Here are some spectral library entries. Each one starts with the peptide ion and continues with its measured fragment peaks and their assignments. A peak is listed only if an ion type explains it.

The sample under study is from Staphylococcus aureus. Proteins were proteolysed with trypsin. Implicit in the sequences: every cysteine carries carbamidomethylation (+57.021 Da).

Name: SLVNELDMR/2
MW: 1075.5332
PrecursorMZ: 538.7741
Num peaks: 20
84.045 28 imm. E-H2O
86.097 348 imm. L/I
87.056 39 imm. N
104.053 84 imm. M
173.129 999 a2
175.119 91 y1
183.113 26 b2-H2O
201.123 649 b2
214.119 59 internal VN
244.093 34 internal NE
300.193 50 b3
306.159 467 y2
343.161 33 internal VNE
421.187 100 y3
534.271 142 y4
663.313 173 y5
760.336 64 y6-NH3
777.356 559 y6
859.399 27 y7-NH3
876.422 366 y7
Assignment confidence: near certain

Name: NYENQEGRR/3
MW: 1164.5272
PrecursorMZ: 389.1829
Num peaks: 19
84.045 97 imm. E-H2O
87.056 230 a1
102.055 84 imm. E
112.087 74 imm. R-NH3
136.076 429 imm. Y
175.119 263 y1
194.624 157 y3^2
243.109 42 internal NQ
250.119 326 a2
259.147 37 y4^2
261.087 67 b2-NH3
314.663 55 y5-NH3^2
323.176 121 y5^2
371.213 71 y3-NH3
371.683 150 y6-NH3^2
380.196 999 y6^2
435.713 421 y7-H2O^2
444.718 730 y7^2
500.257 41 y4-NH3
Assignment confidence: near certain

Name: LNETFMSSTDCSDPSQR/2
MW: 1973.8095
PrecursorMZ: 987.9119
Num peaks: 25
175.119 64 y1
228.135 203 b2
244.093 108 internal NE
249.123 44 internal TF
327.129 93 internal NET-H2O
340.150 40 b3-NH3
345.142 58 internal NET
357.177 130 b3
440.216 94 b4-H2O
441.198 51 b4-NH3
458.228 47 b4
487.262 999 y4
509.209 47 internal ETFM
587.287 63 b5-H2O
602.287 51 y5
689.320 56 y6
849.354 159 y7
964.386 175 y8
1065.431 183 y9
1152.461 363 y10
1239.494 644 y11
1370.533 511 y12
1517.610 247 y13
1618.642 169 y14
1747.702 61 y15
Assignment confidence: near certain